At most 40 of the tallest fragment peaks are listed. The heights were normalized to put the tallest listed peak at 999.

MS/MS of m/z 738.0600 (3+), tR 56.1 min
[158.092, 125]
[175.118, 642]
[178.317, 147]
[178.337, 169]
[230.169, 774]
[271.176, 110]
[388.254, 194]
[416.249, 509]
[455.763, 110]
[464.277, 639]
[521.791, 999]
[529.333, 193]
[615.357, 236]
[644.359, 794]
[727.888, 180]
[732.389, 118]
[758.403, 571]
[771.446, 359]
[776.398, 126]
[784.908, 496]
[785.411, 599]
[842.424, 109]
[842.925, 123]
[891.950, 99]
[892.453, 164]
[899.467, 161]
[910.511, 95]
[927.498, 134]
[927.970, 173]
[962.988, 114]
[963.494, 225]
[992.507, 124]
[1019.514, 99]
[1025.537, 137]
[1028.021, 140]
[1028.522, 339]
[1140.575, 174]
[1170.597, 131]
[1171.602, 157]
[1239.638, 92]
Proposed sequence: (tmt)-WIDNPTVDDRGVGQAAIR (prob. 99%)
Mass error: -0.8 ppm
Cleavages seen: 11 of 17
Source protein: Vinculin (VCL, P18206)
Observed mass: 2211.158 Da
Assignments: 158.092 -> y1-NH3; 175.118 -> y1; 230.169 -> cleaved tag; 271.176 -> y2-NH3; 388.254 -> a1; 416.249 -> b1; 455.763 -> y9-NH3++; 464.277 -> y9++; 521.791 -> y10++; 529.333 -> b2; 615.357 -> y6; 644.359 -> b3; 727.888 -> y14++; 732.389 -> parent-NH3+++; 758.403 -> b4; 771.446 -> y8; 776.398 -> y15-NH3++; 784.908 -> y15++; 785.411 -> y15++ iso1; 842.424 -> y16++; 842.925 -> y16++ iso1; 891.950 -> b14++; 892.453 -> b14++ iso1; 962.988 -> b16++; 963.494 -> b16++ iso1; 1025.537 -> y10-NH3; 1140.575 -> y11-NH3; 1170.597 -> b8; 1171.602 -> b8 iso1; 1239.638 -> y12-NH3

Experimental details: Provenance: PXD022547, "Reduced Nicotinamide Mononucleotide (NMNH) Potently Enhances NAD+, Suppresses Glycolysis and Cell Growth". Material from Homo sapiens was analysed. Sample details: material: cultured cells. Proteins were proteolysed with trypsin. MS instrument: Orbitrap Fusion Lumos | fragmentation: HCD.